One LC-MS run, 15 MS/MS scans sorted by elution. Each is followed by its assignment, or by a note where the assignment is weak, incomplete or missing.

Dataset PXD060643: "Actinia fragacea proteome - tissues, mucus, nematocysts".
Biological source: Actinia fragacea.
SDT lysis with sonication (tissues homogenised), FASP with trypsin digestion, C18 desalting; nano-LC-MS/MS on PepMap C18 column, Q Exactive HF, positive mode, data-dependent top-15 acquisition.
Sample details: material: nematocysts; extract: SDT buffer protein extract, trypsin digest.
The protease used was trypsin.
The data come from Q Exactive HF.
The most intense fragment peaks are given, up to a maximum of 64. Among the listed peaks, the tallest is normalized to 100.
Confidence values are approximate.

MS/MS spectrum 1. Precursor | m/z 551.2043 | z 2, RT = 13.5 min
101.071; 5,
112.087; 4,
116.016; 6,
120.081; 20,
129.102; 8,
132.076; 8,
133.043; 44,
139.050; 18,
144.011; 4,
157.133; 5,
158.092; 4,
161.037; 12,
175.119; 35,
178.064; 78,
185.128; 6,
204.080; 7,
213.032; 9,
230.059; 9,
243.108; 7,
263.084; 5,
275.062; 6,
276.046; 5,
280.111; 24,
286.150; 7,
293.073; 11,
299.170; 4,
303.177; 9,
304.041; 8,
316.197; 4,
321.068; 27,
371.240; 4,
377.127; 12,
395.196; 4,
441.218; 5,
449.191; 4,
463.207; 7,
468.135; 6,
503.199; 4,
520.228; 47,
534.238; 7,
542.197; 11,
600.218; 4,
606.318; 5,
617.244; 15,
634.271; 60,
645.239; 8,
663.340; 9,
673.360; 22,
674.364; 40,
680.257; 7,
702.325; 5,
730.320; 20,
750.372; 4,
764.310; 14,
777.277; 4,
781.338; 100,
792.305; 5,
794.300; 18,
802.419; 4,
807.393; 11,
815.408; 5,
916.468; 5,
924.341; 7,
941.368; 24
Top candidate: C(+57.02)C(+57.02)FNGC(+57.02)QR
Posterior probability: 99%
Modified residues: carbamidomethylation on C1, carbamidomethylation on C2 and carbamidomethylation on C6; Elemental formula: C41H64N16O14S3; Monoisotopic mass: 1100.3950 Da; Bonds covered: 7 of 7; Source protein: Neurogenic locus notch homolog protein 1-like isoform X1 (LOC116305499, A0A6P8IW82)
Peak labels: 101.071 (Q immonium), 112.087 (R-NH3 immonium), 120.081 (F immonium), 133.043 (a1), 158.092 (y1-NH3), 175.119 (y1), 286.150 (y2-NH3), 293.073 (a2), 303.177 (y2), 321.068 (b2), 463.207 (y3), 468.135 (b3), 503.199 (y4-NH3), 520.228 (y4), 542.197 (precursor-H2O++), 617.244 (y5-NH3), 634.271 (y5), 764.310 (y6-NH3), 781.338 (y6), 924.341 (y7-NH3), 941.368 (y7)

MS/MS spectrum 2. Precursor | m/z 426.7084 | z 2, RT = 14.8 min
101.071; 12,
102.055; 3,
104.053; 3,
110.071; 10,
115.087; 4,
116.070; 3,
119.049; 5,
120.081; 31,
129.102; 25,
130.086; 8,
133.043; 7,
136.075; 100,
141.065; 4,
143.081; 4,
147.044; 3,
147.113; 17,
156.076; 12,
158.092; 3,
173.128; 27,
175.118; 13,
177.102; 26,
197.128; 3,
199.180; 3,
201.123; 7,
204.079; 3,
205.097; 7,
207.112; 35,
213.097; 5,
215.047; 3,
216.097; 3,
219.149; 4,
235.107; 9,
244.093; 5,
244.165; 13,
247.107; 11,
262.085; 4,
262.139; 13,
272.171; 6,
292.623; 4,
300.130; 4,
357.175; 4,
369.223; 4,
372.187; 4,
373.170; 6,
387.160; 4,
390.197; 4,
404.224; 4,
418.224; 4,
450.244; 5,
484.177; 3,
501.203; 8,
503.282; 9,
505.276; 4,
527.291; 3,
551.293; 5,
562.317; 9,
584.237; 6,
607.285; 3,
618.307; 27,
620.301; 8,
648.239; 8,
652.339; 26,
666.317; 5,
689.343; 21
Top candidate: YADLQDK
Posterior probability: 99%
Modified residues: none; Elemental formula: C37H57N9O14; Monoisotopic mass: 851.4025 Da; Bonds covered: 6 of 6; Source protein: Nesprin-1-like (LOC116308019, A0A6P8J3K3)
Peak labels: 101.071 (Q immonium), 129.102 (y1-H2O), 130.086 (y1-NH3), 136.075 (Y immonium), 147.113 (y1), 207.112 (a2), 235.107 (b2), 262.139 (y2), 357.175 (int DLQ), 372.187 (y3-H2O), 373.170 (y3-NH3), 390.197 (y3), 503.282 (y4), 618.307 (y5), 689.343 (y6)

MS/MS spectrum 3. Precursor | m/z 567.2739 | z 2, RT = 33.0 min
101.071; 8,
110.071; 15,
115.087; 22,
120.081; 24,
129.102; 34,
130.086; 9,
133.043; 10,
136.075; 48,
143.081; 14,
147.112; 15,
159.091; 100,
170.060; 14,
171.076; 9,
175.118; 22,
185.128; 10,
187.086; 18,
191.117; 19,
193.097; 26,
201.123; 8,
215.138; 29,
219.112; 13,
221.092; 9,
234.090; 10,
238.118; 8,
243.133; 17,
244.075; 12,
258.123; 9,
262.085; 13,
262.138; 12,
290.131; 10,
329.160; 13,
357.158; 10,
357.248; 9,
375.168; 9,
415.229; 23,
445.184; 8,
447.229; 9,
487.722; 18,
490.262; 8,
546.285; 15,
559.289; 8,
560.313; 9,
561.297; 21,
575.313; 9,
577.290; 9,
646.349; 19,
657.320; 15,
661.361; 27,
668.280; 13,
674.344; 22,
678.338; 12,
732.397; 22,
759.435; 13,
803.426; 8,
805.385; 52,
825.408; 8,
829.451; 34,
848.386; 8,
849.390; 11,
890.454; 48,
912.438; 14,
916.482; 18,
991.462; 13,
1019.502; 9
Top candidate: AAWMQNAVDK
Posterior probability: 99%
Modified residues: none; Elemental formula: C49H76N14O15S; Monoisotopic mass: 1132.5335 Da; Bonds covered: 6 of 9; Source protein: Alanine--tRNA ligase (LOC116300691, A0A6P8IFK1)
Peak labels: 101.071 (Q immonium), 115.087 (a2), 129.102 (y1-H2O), 130.086 (y1-NH3), 143.081 (b2), 147.112 (y1), 159.091 (W immonium), 262.138 (y2), 329.160 (b3), 445.184 (int MQNA), 487.722 (y8-NH3++), 546.285 (y5), 657.320 (y6-NH3), 674.344 (y6), 805.385 (y7), 991.462 (y8)
Probably mixed in: AFSPATINTGR (2+, m/z 567.80): 175.118 (y1), 219.112 (b2), 447.229 (y4), 560.313 (y5), 661.361 (y6), 732.397 (y7), 829.451 (y8), 916.482 (y9)

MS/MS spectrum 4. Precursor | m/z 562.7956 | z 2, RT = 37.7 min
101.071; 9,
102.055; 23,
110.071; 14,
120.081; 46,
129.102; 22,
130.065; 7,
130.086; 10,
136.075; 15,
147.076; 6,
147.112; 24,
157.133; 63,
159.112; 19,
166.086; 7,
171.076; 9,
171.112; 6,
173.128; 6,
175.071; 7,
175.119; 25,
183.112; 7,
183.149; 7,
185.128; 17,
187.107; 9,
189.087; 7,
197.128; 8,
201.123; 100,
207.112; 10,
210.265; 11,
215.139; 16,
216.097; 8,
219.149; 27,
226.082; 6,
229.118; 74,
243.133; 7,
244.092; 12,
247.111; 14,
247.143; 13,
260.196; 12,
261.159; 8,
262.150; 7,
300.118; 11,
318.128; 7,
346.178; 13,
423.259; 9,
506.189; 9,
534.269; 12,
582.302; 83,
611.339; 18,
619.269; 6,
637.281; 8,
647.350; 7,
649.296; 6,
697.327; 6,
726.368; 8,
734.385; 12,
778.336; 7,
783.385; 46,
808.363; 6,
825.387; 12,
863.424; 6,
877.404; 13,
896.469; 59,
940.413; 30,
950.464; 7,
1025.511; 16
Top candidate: VELGDSTYIK
Posterior probability: 99%
Modified residues: none; Elemental formula: C50H81N11O18; Monoisotopic mass: 1123.5761 Da; Bonds covered: 8 of 9; Source protein: Bifunctional glutamate/proline--tRNA ligase (LOC116297965, A0A6P8IBH0)
Peak labels: 102.055 (E immonium), 129.102 (y1-H2O), 130.086 (y1-NH3), 136.075 (Y immonium), 147.112 (y1), 201.123 (a2), 229.118 (b2), 260.196 (y2), 423.259 (y3), 611.339 (y5), 726.368 (y6), 783.385 (y7), 896.469 (y8), 1025.511 (y9)

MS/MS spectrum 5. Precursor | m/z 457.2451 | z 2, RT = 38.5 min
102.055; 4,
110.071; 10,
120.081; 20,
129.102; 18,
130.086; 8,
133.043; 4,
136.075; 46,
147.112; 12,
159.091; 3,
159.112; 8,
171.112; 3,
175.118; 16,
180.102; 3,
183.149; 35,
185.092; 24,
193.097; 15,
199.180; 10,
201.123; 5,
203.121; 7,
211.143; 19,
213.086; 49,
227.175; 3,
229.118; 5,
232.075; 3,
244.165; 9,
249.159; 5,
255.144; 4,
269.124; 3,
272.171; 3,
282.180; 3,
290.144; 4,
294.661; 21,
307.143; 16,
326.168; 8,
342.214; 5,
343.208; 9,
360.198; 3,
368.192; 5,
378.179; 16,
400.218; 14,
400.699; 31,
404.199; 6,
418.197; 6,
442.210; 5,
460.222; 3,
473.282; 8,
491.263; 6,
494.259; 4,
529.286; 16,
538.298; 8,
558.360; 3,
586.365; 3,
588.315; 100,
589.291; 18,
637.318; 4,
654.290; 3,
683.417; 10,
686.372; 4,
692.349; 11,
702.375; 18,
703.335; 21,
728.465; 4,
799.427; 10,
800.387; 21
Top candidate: LPDPLAC(+57.02)K
Posterior probability: 99%
Modified residues: carbamidomethylation on C7; Elemental formula: C40H68N10O12S; Monoisotopic mass: 912.4739 Da; Bonds covered: 7 of 7; Source protein: FERM domain-containing protein 5-like (LOC116294208, A0A6P8HMN5)
Peak labels: 129.102 (y1-H2O), 130.086 (y1-NH3), 133.043 (C(cam) immonium), 147.112 (y1), 183.149 (a2), 185.092 (int PD-CO), 211.143 (b2), 213.086 (int PD), 232.075 (int AC(+57.02)), 282.180 (int PLA), 294.661 (y5++), 307.143 (y2), 326.168 (b3), 378.179 (y3), 400.699 (y7++), 442.210 (int PLAC(+57.02)), 491.263 (y4), 494.259 (int PDPLA), 588.315 (y5), 654.290 (int PDPLAC(+57.02)), 703.335 (y6), 800.387 (y7)

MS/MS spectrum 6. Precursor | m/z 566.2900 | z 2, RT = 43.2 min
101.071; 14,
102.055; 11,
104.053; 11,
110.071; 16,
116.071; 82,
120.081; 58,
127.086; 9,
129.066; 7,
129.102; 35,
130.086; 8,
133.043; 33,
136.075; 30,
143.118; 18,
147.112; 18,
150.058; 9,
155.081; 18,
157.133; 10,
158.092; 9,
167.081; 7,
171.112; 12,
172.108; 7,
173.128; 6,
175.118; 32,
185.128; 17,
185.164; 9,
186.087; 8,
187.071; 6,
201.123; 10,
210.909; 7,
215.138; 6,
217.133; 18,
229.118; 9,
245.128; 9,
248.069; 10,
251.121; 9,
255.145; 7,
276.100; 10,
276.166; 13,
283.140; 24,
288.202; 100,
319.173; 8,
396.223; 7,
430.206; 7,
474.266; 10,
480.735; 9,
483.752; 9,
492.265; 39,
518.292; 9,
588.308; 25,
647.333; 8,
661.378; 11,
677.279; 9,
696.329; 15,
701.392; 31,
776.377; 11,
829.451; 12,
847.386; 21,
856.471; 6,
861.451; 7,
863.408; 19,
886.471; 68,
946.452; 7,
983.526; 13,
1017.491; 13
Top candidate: LKDILDASC(+57.02)P
Posterior probability: 55%
Other contenders: IAVGIDNESGR with an M+1 precursor (prob. 25%)
Peak labels (first sequence): 116.071 (y1), 133.043 (C(cam) immonium), 276.100 (y2), 856.471 (b8)
Probably mixed in: FPGQLNADLR (2+, m/z 565.80): 175.118 (y1), 245.128 (b2), 288.202 (y2), 430.206 (b4), 474.266 (y4), 588.308 (y5), 701.392 (y6), 829.451 (y7), 886.471 (y8), 983.526 (y9)

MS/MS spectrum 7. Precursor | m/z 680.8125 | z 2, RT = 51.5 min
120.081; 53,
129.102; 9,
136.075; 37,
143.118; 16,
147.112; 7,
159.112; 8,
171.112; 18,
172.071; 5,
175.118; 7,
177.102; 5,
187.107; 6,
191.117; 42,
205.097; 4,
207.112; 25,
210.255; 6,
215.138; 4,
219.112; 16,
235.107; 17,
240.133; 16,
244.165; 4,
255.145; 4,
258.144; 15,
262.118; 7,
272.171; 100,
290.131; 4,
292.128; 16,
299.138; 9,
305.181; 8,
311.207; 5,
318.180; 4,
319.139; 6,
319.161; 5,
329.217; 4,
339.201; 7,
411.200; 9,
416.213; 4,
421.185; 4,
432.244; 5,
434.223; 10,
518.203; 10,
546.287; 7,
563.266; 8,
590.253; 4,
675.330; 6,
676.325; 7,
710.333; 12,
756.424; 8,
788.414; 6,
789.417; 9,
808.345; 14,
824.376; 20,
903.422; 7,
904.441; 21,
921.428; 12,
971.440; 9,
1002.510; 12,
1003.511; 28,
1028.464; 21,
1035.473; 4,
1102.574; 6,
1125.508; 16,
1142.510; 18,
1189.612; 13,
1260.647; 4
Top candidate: AFNGFNFEEGTK
Posterior probability: 99%
Modified residues: none; Elemental formula: C62H85N15O20; Monoisotopic mass: 1359.6095 Da; Bonds covered: 9 of 11; Source protein: Protein DEK-like (LOC116304107, A0A6P8ITV5)
Peak labels: 120.081 (F immonium), 129.102 (y1-H2O), 147.112 (y1), 191.117 (a2), 219.112 (b2), 305.181 (y3), 319.139 (int FNG), 416.213 (y4-H2O), 434.223 (y4), 563.266 (y5), 710.333 (y6), 824.376 (y7), 971.440 (y8), 1028.464 (y9), 1142.510 (y10)
Probably mixed in: VASVVDIENLGDK (2+, m/z 679.86): 171.112 (b2), 258.144 (b3), 319.161 (y3), 432.244 (y4), 546.287 (y5), 675.330 (y6), 788.414 (y7), 1002.510 (y9)

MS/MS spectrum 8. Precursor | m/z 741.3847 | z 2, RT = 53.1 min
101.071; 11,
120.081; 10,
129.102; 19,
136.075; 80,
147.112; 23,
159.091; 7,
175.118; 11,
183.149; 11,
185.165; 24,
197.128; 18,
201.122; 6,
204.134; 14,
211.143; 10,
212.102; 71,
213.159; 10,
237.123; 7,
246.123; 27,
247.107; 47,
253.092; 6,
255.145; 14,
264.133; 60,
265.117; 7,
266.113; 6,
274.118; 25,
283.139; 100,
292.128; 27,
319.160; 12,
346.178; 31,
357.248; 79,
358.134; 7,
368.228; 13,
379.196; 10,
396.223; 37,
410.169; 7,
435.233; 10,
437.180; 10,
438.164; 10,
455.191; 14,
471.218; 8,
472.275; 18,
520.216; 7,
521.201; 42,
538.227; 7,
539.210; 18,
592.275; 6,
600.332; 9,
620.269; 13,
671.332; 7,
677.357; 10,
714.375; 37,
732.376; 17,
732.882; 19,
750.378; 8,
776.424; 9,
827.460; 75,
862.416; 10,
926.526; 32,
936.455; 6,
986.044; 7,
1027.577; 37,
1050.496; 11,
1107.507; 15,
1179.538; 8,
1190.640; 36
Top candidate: QYYTVLNQDPLK
Posterior probability: 99%
Modified residues: none; Elemental formula: C68H104N16O21; Monoisotopic mass: 1480.7562 Da; Bonds covered: 10 of 11; Source protein: Ras GTPase-activating protein-binding protein 1-like (LOC116297612, A0A6P8I1S4)
Peak labels: 101.071 (a1), 129.102 (y1-H2O), 136.075 (Y immonium), 147.112 (y1), 183.149 (int PL-CO), 185.165 (int VL-CO), 201.122 (int TV), 211.143 (int PL), 213.159 (int VL), 237.123 (int YT-CO), 247.107 (int YT-H2O), 264.133 (a2), 265.117 (int YT), 274.118 (b2-H2O), 292.128 (b2), 357.248 (y3), 358.134 (int NQD), 437.180 (b3-H2O), 438.164 (b3-NH3), 455.191 (b3), 471.218 (int LNQD), 472.275 (y4), 538.227 (b4-H2O), 539.210 (b4-NH3), 600.332 (y5), 677.357 (y11++), 714.375 (y6), 732.376 (precursor-H2O++), 732.882 (precursor-H2O++ iso1), 750.378 (b6-H2O), 827.460 (y7), 926.526 (y8), 1027.577 (y9), 1107.507 (b9-H2O), 1190.640 (y10)

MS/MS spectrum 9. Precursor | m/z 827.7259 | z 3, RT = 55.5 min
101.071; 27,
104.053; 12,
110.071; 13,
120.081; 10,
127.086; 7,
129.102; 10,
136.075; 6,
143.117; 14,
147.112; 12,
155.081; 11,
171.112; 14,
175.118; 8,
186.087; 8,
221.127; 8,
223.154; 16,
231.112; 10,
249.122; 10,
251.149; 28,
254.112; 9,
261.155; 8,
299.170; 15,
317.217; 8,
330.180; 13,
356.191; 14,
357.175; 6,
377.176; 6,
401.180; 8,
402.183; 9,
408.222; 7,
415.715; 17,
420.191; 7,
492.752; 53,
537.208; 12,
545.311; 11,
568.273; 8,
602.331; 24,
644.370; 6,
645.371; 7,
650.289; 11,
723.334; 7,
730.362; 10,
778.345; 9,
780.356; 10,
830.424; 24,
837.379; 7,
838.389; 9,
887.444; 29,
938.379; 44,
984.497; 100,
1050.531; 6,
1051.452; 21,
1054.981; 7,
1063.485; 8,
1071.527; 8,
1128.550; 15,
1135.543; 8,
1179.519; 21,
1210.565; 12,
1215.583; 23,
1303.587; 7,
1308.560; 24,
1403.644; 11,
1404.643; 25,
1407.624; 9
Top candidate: GLQGPPGTAGQNGMSGSPGPMGPMGLK
Posterior probability: 99%
Modified residues: none; Elemental formula: C103H169N31O34S3; Monoisotopic mass: 2480.1610 Da; Bonds covered: 15 of 26; Source protein: Complement C1q subcomponent subunit B-like isoform X1 (LOC116299674, A0A6P8IDG2)
Peak labels: 101.071 (Q immonium), 104.053 (M immonium), 127.086 (int GP-CO), 129.102 (y1-H2O), 143.117 (a2), 147.112 (y1), 155.081 (int GP), 171.112 (b2), 186.087 (int QG), 299.170 (b3), 317.217 (y3), 356.191 (b4), 415.715 (y8++), 492.752 (y10++), 545.311 (y5), 602.331 (y6), 830.424 (y8), 887.444 (y9), 984.497 (y10), 1054.981 (y23-NH3++), 1063.485 (y23++), 1071.527 (y11), 1128.550 (y12), 1135.543 (b13), 1215.583 (y13), 1403.644 (y15)
Probably mixed in: FTVEQIC(+57.02)QLC(+57.02)SDR (2+, m/z 828.38): 175.118 (y1), 249.122 (b2), 377.176 (y3), 537.208 (y4), 650.289 (y5), 778.345 (y6), 938.379 (y7), 1179.519 (y9), 1308.560 (y10), 1407.624 (y11)

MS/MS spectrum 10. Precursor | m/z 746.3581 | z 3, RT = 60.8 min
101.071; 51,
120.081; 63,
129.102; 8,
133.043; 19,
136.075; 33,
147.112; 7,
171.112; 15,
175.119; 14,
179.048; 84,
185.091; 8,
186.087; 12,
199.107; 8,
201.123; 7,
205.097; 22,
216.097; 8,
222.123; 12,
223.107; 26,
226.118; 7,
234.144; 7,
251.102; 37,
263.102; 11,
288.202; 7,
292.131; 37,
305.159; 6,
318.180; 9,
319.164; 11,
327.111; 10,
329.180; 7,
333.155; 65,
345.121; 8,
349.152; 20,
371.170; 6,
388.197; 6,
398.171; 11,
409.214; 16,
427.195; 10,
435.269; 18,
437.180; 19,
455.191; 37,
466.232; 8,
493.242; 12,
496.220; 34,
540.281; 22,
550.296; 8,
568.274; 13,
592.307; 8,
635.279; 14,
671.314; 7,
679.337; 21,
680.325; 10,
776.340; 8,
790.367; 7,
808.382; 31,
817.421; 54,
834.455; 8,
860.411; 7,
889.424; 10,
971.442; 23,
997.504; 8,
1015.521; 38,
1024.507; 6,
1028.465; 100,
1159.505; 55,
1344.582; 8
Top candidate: FDISQLSSPSC(+57.02)PTPQVC(+57.02)VSK
Posterior probability: 90%
Modified residues: carbamidomethylation on C11 and carbamidomethylation on C17; Elemental formula: C95H153N25O33S2; Monoisotopic mass: 2236.0504 Da; Bonds covered: 8 of 19; Source protein: Choline transporter-like protein (LOC116308009, A0A6P8J2K5)
Peak labels: 101.071 (Q immonium), 120.081 (F immonium), 129.102 (y1-H2O), 133.043 (C(cam) immonium), 147.112 (y1), 234.144 (y2), 263.102 (b2), 409.214 (y7++), 493.242 (y4), 592.307 (y5), 671.314 (y12-H2O++), 680.325 (y12++), 817.421 (y7), 860.411 (b8-H2O), 997.504 (y9-H2O), 1015.521 (y9)

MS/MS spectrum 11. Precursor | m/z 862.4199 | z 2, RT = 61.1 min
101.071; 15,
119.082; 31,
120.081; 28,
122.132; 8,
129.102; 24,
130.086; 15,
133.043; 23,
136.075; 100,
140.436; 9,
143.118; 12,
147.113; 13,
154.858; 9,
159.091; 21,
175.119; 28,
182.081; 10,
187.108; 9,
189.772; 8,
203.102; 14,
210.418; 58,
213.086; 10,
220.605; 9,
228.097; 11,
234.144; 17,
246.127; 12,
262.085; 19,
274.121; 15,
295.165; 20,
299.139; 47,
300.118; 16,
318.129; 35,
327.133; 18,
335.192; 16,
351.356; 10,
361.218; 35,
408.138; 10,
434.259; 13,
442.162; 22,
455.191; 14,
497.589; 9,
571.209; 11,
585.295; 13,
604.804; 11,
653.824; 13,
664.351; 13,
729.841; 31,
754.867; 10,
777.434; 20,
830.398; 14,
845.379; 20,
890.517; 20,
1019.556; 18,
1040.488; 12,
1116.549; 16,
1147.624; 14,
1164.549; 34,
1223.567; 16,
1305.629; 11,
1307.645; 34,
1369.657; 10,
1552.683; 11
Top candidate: TTDVC(+57.02)QELLTEVSTK
Posterior probability: 90%
Modified residues: carbamidomethylation on C5; Elemental formula: C71H122N18O29S; Monoisotopic mass: 1722.8346 Da; Bonds covered: 11 of 14; Source protein: Baculoviral IAP repeat-containing protein 6-like isoform X1 (LOC116294914, A0A6P8HTA6)
Peak labels: 101.071 (Q immonium), 129.102 (y1-H2O), 130.086 (y1-NH3), 133.043 (C(cam) immonium), 147.113 (y1), 203.102 (b2), 300.118 (b3-H2O), 318.129 (b3), 335.192 (y3), 434.259 (y4), 664.351 (y6), 777.434 (y7), 890.517 (y8), 1019.556 (y9), 1147.624 (y10), 1307.645 (y11)

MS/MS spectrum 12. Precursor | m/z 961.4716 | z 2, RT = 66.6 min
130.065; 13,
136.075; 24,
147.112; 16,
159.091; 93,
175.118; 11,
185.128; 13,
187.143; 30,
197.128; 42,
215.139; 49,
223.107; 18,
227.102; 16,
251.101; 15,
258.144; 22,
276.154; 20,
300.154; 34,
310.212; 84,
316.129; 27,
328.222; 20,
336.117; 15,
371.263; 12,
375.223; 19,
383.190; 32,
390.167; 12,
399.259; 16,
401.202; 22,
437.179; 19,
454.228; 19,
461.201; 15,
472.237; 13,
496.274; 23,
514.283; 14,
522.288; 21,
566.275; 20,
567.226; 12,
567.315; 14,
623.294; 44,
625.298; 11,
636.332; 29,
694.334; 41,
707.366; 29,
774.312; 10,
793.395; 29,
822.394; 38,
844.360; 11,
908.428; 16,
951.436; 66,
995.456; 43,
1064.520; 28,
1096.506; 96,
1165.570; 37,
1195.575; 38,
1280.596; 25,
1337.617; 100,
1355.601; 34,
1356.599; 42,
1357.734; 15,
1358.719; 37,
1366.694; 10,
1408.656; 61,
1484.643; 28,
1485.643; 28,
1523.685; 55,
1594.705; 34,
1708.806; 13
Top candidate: LTLADAGDTIEDANFVEK
Posterior probability: 99%
Modified residues: none; Elemental formula: C83H132N20O32; Monoisotopic mass: 1920.9317 Da; Bonds covered: 16 of 17
Peak labels: 147.112 (y1), 185.128 (int LA), 187.143 (a2), 197.128 (b2-H2O), 215.139 (b2), 258.144 (y2-H2O), 276.154 (y2), 300.154 (int LAD), 310.212 (b3-H2O), 328.222 (b3), 371.263 (a4), 375.223 (y3), 399.259 (b4), 401.202 (int TLAD), 496.274 (b5-H2O), 514.283 (b5), 522.288 (y4), 567.315 (b6-H2O), 636.332 (y5), 707.366 (y6), 822.394 (y7), 951.436 (y8), 1064.520 (y9), 1165.570 (y10), 1280.596 (y11), 1337.617 (y12), 1408.656 (y13), 1523.685 (y14), 1594.705 (y15)
Probably mixed in: SYWEC(+57.02)VTSDVAGPMYR (2+, m/z 960.92): 175.118 (y1), 251.101 (b2), 437.179 (b3), 566.275 (y4), 623.294 (y5), 694.334 (y6), 793.395 (y7), 908.428 (y8), 995.456 (y9), 1096.506 (y10), 1195.575 (y11), 1355.601 (y12), 1484.643 (y13)

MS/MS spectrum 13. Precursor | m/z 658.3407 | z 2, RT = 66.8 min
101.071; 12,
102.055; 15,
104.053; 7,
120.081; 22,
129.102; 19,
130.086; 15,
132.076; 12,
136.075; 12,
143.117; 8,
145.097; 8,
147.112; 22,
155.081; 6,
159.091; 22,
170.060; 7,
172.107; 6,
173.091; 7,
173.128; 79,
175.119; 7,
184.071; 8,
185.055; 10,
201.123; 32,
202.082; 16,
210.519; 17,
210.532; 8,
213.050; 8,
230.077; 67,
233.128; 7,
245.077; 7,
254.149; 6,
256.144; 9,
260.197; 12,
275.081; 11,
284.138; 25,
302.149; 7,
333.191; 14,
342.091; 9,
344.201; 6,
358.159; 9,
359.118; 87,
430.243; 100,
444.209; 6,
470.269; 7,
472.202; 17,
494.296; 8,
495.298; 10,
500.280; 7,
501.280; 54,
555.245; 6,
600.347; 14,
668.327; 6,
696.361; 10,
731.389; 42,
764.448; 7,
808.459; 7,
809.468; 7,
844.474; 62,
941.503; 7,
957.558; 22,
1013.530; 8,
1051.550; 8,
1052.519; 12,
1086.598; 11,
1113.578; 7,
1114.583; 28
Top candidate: NDEILMVAPWK
Posterior probability: 99%
Modified residues: none; Elemental formula: C60H94N14O17S; Monoisotopic mass: 1314.6642 Da; Bonds covered: 9 of 10; Source protein: Voltage-dependent calcium channel subunit alpha-2/delta-3-like isoform X1 (LOC116307683, A0A6P8JAI6)
Peak labels: 102.055 (E immonium), 104.053 (M immonium), 129.102 (y1-H2O), 130.086 (y1-NH3), 147.112 (y1), 159.091 (W immonium), 202.082 (a2), 213.050 (b2-NH3), 230.077 (b2), 245.077 (int DE), 256.144 (int PW-CO), 284.138 (int PW), 333.191 (y2), 342.091 (b3-NH3), 344.201 (int LMV), 358.159 (int DEI), 359.118 (b3), 430.243 (y3), 444.209 (a4), 472.202 (b4), 501.280 (y4), 600.347 (y5), 731.389 (y6), 844.474 (y7), 957.558 (y8), 1086.598 (y9)

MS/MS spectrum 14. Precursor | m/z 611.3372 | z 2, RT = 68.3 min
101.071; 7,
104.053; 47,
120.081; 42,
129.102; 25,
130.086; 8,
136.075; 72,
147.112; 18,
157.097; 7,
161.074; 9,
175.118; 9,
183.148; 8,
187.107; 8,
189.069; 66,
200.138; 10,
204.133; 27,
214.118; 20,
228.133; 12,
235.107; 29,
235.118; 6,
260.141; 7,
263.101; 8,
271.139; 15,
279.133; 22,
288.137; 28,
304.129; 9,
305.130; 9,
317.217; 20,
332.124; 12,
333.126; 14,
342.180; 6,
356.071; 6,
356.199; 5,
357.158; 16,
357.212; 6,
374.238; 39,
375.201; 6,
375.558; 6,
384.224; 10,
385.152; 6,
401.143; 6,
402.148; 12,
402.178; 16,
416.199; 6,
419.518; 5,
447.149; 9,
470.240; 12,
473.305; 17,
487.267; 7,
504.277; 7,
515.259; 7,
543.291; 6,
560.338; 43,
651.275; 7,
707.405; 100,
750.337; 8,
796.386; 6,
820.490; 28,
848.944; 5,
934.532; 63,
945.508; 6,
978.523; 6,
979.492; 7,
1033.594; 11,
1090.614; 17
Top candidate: MGVNIFSVGLGK
Posterior probability: 99%
Modified residues: none; Elemental formula: C55H92N14O15S; Monoisotopic mass: 1220.6587 Da; Bonds covered: 11 of 11; Source protein: Uncharacterized protein LOC116289846 isoform X1 (LOC116289846, A0A6P8HAK7)
Peak labels: 104.053 (M immonium), 120.081 (F immonium), 129.102 (y1-H2O), 130.086 (y1-NH3), 147.112 (y1), 157.097 (int GV), 161.074 (a2), 187.107 (y2-NH3), 189.069 (b2), 200.138 (int NI-CO), 204.133 (y2), 214.118 (int VN), 228.133 (int NI), 235.107 (int FS), 260.141 (a3), 271.139 (int GVN), 288.137 (b3), 317.217 (y3), 357.212 (y4-NH3), 374.238 (y4), 375.201 (int NIF), 384.224 (int GVNI), 385.152 (b4-NH3), 402.178 (b4), 473.305 (y5), 487.267 (a5), 515.259 (b5), 560.338 (y6), 707.405 (y7), 820.490 (y8), 934.532 (y9), 1033.594 (y10), 1090.614 (y11)

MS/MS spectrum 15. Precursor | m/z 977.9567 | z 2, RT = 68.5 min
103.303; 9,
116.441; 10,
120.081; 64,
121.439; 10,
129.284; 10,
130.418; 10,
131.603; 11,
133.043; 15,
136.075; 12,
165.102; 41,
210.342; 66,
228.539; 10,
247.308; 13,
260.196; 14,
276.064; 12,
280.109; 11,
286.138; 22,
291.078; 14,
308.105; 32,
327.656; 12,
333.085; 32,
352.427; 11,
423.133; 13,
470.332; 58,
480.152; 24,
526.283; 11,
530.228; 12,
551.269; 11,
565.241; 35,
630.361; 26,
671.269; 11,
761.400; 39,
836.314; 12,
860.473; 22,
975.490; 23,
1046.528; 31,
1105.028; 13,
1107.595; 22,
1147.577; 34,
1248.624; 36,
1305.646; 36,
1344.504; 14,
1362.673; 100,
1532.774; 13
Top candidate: FC(+57.02)DGLGGTTADVMC(+57.02)PILK
Posterior probability: 99%
Modified residues: carbamidomethylation on C2 and carbamidomethylation on C14; Elemental formula: C83H135N21O27S3; Monoisotopic mass: 1953.8998 Da; Bonds covered: 14 of 17; Source protein: V-type proton ATPase subunit (LOC116298572, A0A6P8ICU1)
Peak labels: 120.081 (F immonium), 133.043 (C(cam) immonium), 260.196 (y2), 276.064 (int C(+57.02)D), 280.109 (a2), 286.138 (int DGL), 308.105 (b2), 333.085 (int C(+57.02)DG), 423.133 (b3), 470.332 (y4), 480.152 (b4), 630.361 (y5), 761.400 (y6), 860.473 (y7), 975.490 (y8), 1046.528 (y9), 1147.577 (y10), 1248.624 (y11), 1305.646 (y12), 1362.673 (y13), 1532.774 (y15)